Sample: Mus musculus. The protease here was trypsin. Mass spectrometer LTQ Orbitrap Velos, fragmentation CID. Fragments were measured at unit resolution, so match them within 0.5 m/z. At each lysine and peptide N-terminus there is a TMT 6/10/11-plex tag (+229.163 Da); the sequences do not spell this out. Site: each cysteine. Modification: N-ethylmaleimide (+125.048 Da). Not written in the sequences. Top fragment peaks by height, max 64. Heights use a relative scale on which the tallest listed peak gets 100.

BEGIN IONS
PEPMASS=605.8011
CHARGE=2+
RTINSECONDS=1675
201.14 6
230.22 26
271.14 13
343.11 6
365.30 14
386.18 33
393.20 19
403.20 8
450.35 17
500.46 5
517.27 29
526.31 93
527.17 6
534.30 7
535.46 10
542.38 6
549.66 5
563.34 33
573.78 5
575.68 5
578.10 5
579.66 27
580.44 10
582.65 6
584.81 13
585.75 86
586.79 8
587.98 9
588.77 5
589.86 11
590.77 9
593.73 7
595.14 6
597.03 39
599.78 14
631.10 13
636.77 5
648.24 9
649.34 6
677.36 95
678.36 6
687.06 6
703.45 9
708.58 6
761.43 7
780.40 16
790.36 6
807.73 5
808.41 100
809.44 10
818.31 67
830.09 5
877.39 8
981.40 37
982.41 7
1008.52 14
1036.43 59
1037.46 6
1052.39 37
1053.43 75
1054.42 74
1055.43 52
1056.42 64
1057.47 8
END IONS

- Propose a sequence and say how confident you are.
  YGLNMCR, probability 99%

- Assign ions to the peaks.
  403.20 → y2
534.30 → y3
648.24 → y4
761.43 → y5
818.31 → y6
393.20 → b1
450.35 → b2
563.34 → b3
677.36 → b4
808.41 → b5
1036.43 → b6
386.18 → y2-NH3
517.27 → y3-NH3
790.36 → b5-H2O
365.30 → a1
535.46 → a3
780.40 → a5
1008.52 → a6
597.03 → p-H2O(2+)
678.36 → b4 iso1
809.44 → b5 iso1
1037.46 → b6 iso1

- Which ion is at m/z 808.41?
  m/z 808.41 represents b5, namely the first 5 residues (YGLNM), charge 1+.

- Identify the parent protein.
  Small ribosomal subunit protein uS14 (Rps29, P62274), residues 34 to 40.

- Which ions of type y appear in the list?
  y2, y3, y4, y5 and y6.

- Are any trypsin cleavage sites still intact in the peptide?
  Missed cleavages: none.